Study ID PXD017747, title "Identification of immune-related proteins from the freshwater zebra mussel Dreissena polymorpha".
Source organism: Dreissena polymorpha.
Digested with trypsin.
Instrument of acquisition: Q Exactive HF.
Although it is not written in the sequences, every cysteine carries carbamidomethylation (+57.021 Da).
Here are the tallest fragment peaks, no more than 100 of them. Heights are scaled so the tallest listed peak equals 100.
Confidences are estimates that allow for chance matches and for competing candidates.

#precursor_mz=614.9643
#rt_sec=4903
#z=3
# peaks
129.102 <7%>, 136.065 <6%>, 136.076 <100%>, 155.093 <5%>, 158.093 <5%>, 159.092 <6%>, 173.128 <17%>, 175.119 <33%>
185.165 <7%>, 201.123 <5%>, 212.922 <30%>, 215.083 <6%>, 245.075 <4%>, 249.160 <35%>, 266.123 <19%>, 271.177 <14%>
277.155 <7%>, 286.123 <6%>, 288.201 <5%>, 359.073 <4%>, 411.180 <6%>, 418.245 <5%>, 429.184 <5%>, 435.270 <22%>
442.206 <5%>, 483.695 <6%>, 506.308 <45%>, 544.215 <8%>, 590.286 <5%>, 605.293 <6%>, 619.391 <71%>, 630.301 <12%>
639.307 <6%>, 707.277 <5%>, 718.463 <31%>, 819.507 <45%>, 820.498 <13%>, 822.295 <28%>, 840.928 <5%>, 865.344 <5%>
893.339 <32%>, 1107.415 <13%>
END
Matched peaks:
136.076: imm Y
158.093: y1-17
173.128: internal-TV-28
175.119: y1
201.123: internal-TV
266.123: b2
271.177: y2-17
288.201: y2
411.180: b3-18
418.245: y3-17
429.184: b3
435.270: y3
506.308: y4
544.215: b4
619.391: y5
707.277: b5
718.463: y6
819.507: y7
822.295: b6
865.344: a7
893.339: b7
1107.415: b9-18
Call: HQYDYDAMTVIAFLR [secure]
Modified residues: none | Molecular formula: C84H123N21O24S | Calculated mass: 1841.8771 Da | Mass error: -3.2 ppm | Matched intensity: 74% | From protein: Xylose isomerase (DPMN_174954, A0A9D4E4B6)